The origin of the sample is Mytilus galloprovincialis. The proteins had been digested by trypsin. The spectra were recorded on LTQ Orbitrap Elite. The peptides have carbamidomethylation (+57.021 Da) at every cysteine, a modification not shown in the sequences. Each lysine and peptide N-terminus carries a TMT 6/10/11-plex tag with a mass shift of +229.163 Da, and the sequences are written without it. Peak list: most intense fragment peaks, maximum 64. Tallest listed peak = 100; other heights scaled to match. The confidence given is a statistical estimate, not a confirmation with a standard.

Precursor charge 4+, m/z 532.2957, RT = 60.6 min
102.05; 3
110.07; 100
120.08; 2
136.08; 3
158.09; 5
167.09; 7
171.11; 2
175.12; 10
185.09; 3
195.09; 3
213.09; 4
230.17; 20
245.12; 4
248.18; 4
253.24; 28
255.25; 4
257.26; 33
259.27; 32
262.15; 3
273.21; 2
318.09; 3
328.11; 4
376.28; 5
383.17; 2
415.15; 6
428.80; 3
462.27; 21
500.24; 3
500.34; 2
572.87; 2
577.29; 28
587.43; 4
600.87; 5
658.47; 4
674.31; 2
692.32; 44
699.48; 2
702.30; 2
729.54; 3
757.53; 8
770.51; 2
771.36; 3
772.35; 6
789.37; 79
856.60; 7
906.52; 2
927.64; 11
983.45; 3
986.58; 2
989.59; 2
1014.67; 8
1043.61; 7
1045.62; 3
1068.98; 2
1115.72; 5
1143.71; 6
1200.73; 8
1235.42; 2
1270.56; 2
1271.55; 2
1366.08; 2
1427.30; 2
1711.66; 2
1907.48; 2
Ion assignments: 175.12 [y1 +R] | 262.15 [y2 +S] | 462.27 [y4 +SL] | 577.29 [y5 +D] | 692.32 [y6 +D] | 789.37 [y7 +P] | 983.45 [y9 +GH] | 1270.56 [y12 +ASE] | 587.43 [b1 +K] | 658.47 [b2 +A] | 757.53 [b3 +V] | 856.60 [b4 +V] | 428.80 [b4^2] | 927.64 [b5 +A] | 1014.67 [b6 +S] | 1143.71 [b7 +E] | 1200.73 [b8 +G] | 600.87 [b8^2] | 158.09 [y1-17] | 245.12 [y2-17] | 674.31 [y6-18] | 771.36 [y7-18] | 772.35 [y7-17] | 729.54 [a3] | 1115.72 [a7] | 167.09 [int GH-28] | 171.11 [int AV] | 185.09 [int PD-28] | 195.09 [int GH] | 213.09 [int PD] | 318.09 [int DDS] | 328.11 [int PDD] | 415.15 [int PDDS] | 102.05 [imm E] | 110.07 [imm H] | 230.17 [cleaved tag]
Call: KAVVASEGHPDDSLSR, 99%
PTMs: only the fixed ones
Mass error: +0.2 ppm
Intensity explained: 74%
Organism: Mytilus galloprovincialis
Order taken from the database: S13-L14